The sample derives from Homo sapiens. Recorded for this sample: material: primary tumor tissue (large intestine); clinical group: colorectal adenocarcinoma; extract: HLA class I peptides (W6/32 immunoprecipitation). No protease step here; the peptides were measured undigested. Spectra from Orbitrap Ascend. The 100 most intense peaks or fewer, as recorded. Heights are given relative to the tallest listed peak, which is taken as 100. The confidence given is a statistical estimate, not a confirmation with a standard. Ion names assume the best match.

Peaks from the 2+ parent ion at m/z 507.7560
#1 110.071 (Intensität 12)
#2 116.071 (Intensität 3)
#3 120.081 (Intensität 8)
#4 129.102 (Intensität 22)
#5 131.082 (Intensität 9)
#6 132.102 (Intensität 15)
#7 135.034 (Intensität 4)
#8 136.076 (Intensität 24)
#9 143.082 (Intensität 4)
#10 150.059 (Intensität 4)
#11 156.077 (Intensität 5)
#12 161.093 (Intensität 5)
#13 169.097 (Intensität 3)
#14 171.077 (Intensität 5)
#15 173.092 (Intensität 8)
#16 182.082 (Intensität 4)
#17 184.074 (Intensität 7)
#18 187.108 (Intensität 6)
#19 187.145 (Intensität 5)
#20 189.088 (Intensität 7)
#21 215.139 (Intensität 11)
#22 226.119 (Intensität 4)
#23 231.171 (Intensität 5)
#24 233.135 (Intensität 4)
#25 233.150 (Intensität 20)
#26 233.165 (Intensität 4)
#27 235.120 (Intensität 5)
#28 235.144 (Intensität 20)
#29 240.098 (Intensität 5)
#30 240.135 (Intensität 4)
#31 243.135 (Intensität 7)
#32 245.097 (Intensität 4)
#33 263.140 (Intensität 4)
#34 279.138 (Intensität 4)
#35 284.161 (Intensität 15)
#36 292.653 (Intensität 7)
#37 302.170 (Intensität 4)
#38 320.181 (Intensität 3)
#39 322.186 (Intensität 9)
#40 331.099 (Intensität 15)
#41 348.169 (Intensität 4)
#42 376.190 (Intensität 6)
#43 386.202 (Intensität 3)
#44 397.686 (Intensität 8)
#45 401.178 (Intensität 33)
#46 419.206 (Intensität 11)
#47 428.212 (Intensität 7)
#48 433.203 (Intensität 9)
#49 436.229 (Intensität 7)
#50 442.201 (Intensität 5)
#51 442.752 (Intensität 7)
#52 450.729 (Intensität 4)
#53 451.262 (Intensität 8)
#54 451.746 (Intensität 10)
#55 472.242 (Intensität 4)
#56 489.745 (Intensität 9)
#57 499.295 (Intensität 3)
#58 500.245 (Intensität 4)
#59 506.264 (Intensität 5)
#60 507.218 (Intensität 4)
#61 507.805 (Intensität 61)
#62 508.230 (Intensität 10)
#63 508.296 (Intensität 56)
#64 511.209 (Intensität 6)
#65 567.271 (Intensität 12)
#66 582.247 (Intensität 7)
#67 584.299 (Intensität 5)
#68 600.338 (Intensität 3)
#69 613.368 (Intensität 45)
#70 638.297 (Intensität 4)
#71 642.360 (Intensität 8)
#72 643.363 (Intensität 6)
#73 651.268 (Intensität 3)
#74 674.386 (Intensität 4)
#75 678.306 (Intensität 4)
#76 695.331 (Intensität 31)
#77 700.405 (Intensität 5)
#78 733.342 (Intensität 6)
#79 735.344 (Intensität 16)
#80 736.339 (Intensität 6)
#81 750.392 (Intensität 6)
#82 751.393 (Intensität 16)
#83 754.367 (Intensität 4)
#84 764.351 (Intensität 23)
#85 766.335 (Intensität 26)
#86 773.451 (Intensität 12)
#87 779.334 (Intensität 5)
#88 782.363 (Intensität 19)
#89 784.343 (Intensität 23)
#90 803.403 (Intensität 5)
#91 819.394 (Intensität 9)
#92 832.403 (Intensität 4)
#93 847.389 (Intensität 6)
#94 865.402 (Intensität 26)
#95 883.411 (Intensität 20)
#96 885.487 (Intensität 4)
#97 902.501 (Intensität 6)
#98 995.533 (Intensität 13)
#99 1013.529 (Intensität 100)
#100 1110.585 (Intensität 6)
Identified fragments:
132.102: y1
233.150: y2
320.181: y3
322.186: b3
436.229: b4
567.271: b5
695.331: b6
348.169: b6^2+
782.363: b7
883.411: b8
442.201: b8^2+
215.139: y2-H2O
302.170: y3-H2O
419.206: b4-NH3
678.306: b6-NH3
764.351: b7-H2O
865.402: b8-H2O
433.203: b8-H2O^2+
754.367: a7
511.209: internal HNMQ
110.071: imm(H)
Likeliest peptide: IAHNMQSTL 99%
Molecular formula: C42H71N13O14S; Theoretical neutral mass: 1013.4964 Da; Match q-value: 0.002; Protein match: Stomatin (STOM, P27105); Position in protein: 170-178; Species: Homo sapiens; Neutral mass: 1013.497 Da; Order taken from the database: I1-H3